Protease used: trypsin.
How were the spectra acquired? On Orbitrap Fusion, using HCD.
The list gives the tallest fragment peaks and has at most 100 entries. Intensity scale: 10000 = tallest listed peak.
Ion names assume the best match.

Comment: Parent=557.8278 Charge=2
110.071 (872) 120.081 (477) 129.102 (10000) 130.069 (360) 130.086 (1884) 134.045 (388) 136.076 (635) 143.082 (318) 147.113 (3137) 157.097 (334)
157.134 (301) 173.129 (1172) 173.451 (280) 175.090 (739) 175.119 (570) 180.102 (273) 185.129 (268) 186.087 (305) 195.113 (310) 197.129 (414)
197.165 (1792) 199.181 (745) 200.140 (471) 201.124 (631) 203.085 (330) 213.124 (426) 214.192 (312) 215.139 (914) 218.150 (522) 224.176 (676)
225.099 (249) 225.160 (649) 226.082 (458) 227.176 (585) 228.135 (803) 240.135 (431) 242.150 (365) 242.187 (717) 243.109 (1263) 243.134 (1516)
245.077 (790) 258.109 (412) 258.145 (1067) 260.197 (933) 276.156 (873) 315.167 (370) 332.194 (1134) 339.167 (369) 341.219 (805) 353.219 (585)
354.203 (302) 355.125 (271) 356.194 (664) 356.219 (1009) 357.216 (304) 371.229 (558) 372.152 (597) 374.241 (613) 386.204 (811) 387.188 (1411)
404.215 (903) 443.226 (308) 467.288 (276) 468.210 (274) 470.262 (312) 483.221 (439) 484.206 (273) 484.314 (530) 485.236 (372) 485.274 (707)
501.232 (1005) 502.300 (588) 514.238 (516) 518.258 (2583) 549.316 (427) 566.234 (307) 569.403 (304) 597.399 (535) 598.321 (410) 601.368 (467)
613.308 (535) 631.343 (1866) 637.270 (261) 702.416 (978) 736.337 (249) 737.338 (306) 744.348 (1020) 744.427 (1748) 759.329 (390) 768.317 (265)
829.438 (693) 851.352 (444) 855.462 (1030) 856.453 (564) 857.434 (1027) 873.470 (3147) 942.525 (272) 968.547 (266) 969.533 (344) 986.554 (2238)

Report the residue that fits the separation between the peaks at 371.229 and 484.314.
The gap equals 113.085 and corresponds to leucine or isoleucine (L/I), which has a residue mass of 113.084.

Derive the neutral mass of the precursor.
With 1.00728 as the proton mass, (m/z − 1.00728) × 2 = 1113.641 Da.

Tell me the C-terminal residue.
Residue: lysine (K).

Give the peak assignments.
ion	m/z
y1+	147.113
y2+	276.156
y3+	404.215
y4+	518.258
y5+	631.343
y6+	744.427
y7+	873.470
y8+	986.554
b2+	242.187
b3+	371.229
b4+	484.314
b5+	597.399
b8+	968.547
y1-H2O+	129.102
y1-NH3+	130.086
y2-H2O+	258.145
y3-H2O+	386.204
y3-NH3+	387.188
y4-NH3+	501.232
y7-H2O+	855.462
y8-NH3+	969.533
b2-H2O+	224.176
b2-NH3+	225.160
b3-H2O+	353.219
b3-NH3+	354.203
b4-NH3+	467.288
a2+	214.192
a5+	569.403
precursor-NH3++	549.316
int LL-CO	199.181
int LN-CO	200.140
int LE-CO	215.139
int LL	227.176
int LN	228.135
int NQ	243.109
int LE	243.134
int QE	258.109
int LLN	341.219
int LNQ	356.194
int LEL	356.219
int NQE	372.152
int ELLN	470.262
int LNQE	485.236

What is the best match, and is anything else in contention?
KLELLNQEK
Confidence: near certain

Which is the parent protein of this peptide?
UPF0371 protein FN1121 (FN1121, Q8REI1), residues 350 to 358.

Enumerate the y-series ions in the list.
y1, y2, y3, y4, y5, y6, y7 and y8.

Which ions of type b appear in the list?
b2, b3, b4, b5 and b8.

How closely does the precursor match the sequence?
The calculated m/z equals 557.8270; accordingly, the error equals +1.5 ppm.